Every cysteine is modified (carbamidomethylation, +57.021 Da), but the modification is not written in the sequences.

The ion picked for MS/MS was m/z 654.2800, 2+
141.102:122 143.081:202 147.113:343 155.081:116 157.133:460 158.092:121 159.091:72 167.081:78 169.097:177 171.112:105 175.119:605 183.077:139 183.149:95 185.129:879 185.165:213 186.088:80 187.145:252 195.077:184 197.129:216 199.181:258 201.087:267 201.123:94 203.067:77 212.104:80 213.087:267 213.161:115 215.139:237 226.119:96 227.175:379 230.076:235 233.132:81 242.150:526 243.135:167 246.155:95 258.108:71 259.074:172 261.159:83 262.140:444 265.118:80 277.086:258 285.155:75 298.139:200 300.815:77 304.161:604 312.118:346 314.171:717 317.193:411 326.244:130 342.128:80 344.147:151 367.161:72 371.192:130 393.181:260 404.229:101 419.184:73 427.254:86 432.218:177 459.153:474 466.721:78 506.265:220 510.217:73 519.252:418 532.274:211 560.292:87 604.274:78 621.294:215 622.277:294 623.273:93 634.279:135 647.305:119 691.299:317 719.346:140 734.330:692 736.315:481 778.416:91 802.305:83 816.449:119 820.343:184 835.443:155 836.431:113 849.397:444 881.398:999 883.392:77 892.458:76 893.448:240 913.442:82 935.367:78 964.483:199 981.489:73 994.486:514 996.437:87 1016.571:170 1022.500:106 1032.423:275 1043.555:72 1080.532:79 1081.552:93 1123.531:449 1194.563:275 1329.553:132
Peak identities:
736.315: y6
459.153: b4
262.140: y2
849.397: y7
312.118: b3
147.113: y1
622.277: p-64^2+
393.181: y3
506.265: y4
621.294: y5
183.077: b2
155.081: a2
996.437: y8
604.274: y5-17
Top hit: [Gln->pyro-Glu]-QAEM[Oxidation]LDDLMDK, 0.99
Modifications: cyclisation to pyroglutamate on the N-terminus and oxidation on M4; Chemical formula: C53H86N12O22S2; Theoretical neutral mass: 1306.5421 Da; Matched intensity: 18%; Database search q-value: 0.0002; Observed mass: 1306.545 Da

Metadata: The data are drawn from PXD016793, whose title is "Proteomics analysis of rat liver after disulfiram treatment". The sample is from Rattus norvegicus. Recorded for this sample: strain: Sprague-Dawley; material: liver; treatment: none (standard diet alone); dose: 0 mg/kg body weight; medium: standard diet; time: 12 weeks. The protein sample was treated with trypsin for digestion. Recorded with HCD fragmentation (instrument: Q Exactive).